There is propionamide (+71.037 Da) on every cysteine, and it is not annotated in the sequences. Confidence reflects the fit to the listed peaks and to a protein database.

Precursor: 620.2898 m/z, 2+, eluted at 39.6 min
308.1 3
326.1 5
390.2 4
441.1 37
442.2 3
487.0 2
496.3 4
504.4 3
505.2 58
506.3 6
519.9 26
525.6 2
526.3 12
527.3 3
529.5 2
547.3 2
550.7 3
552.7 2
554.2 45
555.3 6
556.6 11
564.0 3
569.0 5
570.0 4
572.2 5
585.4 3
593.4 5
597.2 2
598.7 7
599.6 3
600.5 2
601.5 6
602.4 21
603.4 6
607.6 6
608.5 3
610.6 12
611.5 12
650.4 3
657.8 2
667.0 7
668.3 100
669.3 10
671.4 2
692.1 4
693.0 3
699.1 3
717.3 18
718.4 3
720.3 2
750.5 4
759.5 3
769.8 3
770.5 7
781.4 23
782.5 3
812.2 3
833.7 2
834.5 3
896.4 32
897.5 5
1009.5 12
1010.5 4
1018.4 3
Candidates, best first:
1. ETIDLYDDAGK (high)
Modifications: none | Precursor error: -1.3 ppm | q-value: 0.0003 | Observed mass: 1238.565 Da
Fragment assignments: y4 390.2 | b4-H2O 441.1 | y5 505.2 | y5+i 506.3 | b5-H2O 554.2 | b5-H2O+i 555.3 | b5 572.2 | precursor-H2O^2 611.5 | y6 668.3 | y6+i 669.3 | b6-H2O 717.3 | b6-H2O+i 718.4 | y7 781.4 | y7+i 782.5 | y8 896.4 | y8+i 897.5 | y9 1009.5 | y9+i 1010.5 | b9-H2O 1018.4

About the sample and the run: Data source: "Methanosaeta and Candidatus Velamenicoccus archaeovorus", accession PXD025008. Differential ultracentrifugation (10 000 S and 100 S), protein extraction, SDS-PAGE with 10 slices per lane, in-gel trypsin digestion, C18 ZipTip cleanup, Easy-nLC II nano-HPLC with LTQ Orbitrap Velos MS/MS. Recorded for this sample: run type: fraction series; organism: Methanosaeta and Candidatus Velamenicoccus archaeovorus (enrichment culture); material: cells; medium: methanogenic medium with limonene as carbon source; fraction: gel slice 02. Digest: trypsin. Note that the data were acquired on LTQ Orbitrap Velos with CID fragmentation. Fragment tolerance: 0.5 m/z.